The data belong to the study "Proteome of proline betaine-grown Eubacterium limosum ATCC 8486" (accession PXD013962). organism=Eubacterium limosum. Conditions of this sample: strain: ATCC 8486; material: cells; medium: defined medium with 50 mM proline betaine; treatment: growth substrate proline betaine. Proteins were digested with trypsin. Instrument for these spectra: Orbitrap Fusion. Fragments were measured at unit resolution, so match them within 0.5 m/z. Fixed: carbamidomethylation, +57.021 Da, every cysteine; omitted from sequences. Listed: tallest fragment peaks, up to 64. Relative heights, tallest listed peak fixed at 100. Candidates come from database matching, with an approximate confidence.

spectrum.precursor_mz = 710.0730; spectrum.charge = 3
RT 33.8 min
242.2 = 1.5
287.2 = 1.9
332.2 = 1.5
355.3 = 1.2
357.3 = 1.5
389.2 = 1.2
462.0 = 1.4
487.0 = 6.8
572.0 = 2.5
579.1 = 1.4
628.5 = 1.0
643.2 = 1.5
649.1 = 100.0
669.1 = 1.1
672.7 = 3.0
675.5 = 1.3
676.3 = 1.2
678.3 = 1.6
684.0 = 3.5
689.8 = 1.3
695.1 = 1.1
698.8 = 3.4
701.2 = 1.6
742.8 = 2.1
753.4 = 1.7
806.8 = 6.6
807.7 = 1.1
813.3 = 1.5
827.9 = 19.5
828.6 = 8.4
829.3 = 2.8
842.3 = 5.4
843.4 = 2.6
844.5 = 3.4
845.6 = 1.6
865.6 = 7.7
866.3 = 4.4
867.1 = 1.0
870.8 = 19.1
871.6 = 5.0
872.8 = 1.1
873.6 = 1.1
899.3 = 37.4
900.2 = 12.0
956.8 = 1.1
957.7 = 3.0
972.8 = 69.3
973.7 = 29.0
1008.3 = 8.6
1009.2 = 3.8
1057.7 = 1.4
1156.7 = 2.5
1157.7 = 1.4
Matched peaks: 844.5: y8, 487.0: y9 2+, 572.0: y11 2+, 742.8: y14 2+, 806.8: y15 2+, 842.3: y16 2+, 870.8: y17 2+, 899.3: y18 2+, 649.1: y19 3+, 1008.3: y20 2+, 672.7: y20 3+, 1156.7: b12, 972.8: y19 2+ or y9, 845.6: y8 isotope, 1157.7: b12 isotope
First choice: LAFGGAQEVLGIKPDLTTLGK
Confidence: confident, 99%
Modified residues: none; Chemical formula: C97H162N24O29; Matched intensity: 66%; Bond coverage: 10 of 20